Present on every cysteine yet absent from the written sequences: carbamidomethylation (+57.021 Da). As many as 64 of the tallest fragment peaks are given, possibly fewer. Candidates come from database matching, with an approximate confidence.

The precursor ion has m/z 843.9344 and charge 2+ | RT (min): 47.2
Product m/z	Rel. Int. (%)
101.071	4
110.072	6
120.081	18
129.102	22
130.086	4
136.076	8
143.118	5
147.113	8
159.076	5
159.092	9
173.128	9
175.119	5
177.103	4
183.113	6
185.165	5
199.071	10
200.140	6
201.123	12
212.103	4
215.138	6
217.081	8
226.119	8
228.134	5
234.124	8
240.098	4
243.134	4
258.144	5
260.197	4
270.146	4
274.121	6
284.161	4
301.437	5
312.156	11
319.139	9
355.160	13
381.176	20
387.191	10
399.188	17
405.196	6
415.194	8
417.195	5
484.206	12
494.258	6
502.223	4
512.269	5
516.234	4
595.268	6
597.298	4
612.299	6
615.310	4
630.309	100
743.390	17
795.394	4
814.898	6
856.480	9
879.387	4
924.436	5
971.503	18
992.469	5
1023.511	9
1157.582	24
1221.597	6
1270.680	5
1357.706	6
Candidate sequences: {"ESISLWDLLPQEEK": "confident, 99%"}
Elemental formula: C76H119N17O26
Theoretical neutral mass: 1685.8512 Da
Mass error: +1.8 ppm
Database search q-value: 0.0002
Organism: Equus caballus
Observed mass: 1685.854 Da
Order taken from the database: E1-S2, P10-Q11
Annotated peaks: 147.113 -> y1, 405.196 -> y3, 630.309 -> y5, 743.390 -> y6, 856.480 -> y7, 971.503 -> y8, 1157.582 -> y9, 1270.680 -> y10, 1357.706 -> y11, 217.081 -> b2, 417.195 -> b4, 129.102 -> y1-H2O, 130.086 -> y1-NH3, 258.144 -> y2-H2O, 387.191 -> y3-H2O, 516.234 -> y4-NH3, 612.299 -> y5-H2O, 199.071 -> b2-H2O, 312.156 -> b3-H2O, 399.188 -> b4-H2O, 512.269 -> b5-H2O, 173.128 -> internal-SI-CO, 183.113 -> internal-SI-H2O, 201.123 -> internal-SI, 226.119 -> internal-PQ, 355.160 -> internal-PQE, 415.194 -> internal-LWD, 484.206 -> internal-PQEE, 101.071 -> immonium Q, 159.092 -> immonium W

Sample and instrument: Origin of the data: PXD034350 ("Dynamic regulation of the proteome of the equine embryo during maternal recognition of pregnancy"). Derived from Equus caballus. Conditions of this sample: material: embryo (conceptus). Enzymatic digestion was performed using trypsin. Instrument: Q Exactive HF, HCD.